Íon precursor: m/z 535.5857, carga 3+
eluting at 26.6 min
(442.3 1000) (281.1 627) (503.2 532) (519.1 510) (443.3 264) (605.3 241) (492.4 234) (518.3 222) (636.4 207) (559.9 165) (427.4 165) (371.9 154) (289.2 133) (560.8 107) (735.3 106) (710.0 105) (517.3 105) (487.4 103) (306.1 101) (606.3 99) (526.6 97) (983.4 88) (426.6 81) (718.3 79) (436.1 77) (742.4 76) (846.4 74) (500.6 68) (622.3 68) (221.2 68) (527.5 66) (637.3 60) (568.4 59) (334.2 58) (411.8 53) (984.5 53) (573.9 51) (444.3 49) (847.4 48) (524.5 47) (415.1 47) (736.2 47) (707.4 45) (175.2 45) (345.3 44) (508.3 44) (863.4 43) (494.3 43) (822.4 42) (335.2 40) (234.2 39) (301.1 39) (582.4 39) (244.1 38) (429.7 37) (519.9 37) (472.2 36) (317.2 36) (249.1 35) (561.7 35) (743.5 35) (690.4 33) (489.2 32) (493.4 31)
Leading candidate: WFC(triox)HIQHYPGIR (confidence 90%)
Mods: trioxidation on C3
Theoretical neutral mass: 1603.7354 Da
Share of listed intensity explained: 42%
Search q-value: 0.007
Source protein: Eukaryotic translation elongation factor 1 epsilon-1 (EEF1E1, O43324)
Protein positions: 145-156
Species: Homo sapiens
Observed mass: 1603.735 Da
Order not fixed by the main ion series: C3-H4, G10-I11
Peak assignments:
m/z 442.3: y4
m/z 443.3: y4 13C
m/z 605.3: y5
m/z 492.4: y8(2+)
m/z 636.4: y10(2+)
m/z 371.9: y6(2+)
m/z 735.3: b5
m/z 710.0: y11(2+)
m/z 306.1: a2
m/z 606.3: y5 13C
m/z 983.4: y8
m/z 742.4: y6
m/z 622.3: b4
m/z 334.2: b2
m/z 984.5: y8 13C
m/z 736.2: b5 13C
m/z 175.2: y1
m/z 345.3: y3
m/z 863.4: b6
m/z 582.4: b8(2+)
m/z 743.5: y6 13C

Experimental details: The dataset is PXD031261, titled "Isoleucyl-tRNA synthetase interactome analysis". Source organism: Homo sapiens. The digesting enzyme was trypsin. Precursors were fragmented using CID; instrument: Orbitrap Fusion Lumos. Fragment masses are of low resolution, good to about 0.5 m/z.